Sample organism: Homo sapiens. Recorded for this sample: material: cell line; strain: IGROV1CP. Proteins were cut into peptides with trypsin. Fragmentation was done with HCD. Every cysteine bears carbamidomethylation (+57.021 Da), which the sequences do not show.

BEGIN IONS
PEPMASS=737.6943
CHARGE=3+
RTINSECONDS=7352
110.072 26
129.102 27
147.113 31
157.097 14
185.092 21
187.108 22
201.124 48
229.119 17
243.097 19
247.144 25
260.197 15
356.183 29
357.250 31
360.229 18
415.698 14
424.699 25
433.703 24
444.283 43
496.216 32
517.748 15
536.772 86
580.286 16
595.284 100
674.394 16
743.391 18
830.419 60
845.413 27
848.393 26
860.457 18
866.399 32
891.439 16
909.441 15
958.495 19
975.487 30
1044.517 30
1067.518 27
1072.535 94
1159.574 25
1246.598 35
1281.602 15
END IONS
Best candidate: TEHQVPSSVSSPDDAMVSPLK
P(correct): 99%
Formula: C93H151N25O35S
Theoretical neutral mass: 2210.0525 Da
Precursor error: +3.9 ppm
Bond coverage: 13 of 20
Protein: Cordon-bleu protein-like 1 (COBLL1, Q53SF7)
Protein positions: 804-824
Order not shown by the fragments: T1-Q4, P6-S8, D14-A15, M16-V17
Annotation:
y1+: 147.113
y2+: 260.197
y3+: 357.250
y4+: 444.283
y6+: 674.394
y8+: 860.457
y9+: 975.487
y10+: 1072.535
y10++: 536.772
y11+: 1159.574
y11++: 580.286
y12+: 1246.598
b4+: 496.216
b5+: 595.284
b8+: 866.399
b8++: 433.703
y1-H2O+: 129.102
b8-H2O+: 848.393
b8-H2O++: 424.699
b10-H2O++: 517.748
PS-CO internal: 157.097
PS internal: 185.092
SV internal: 187.108
imm. H: 110.072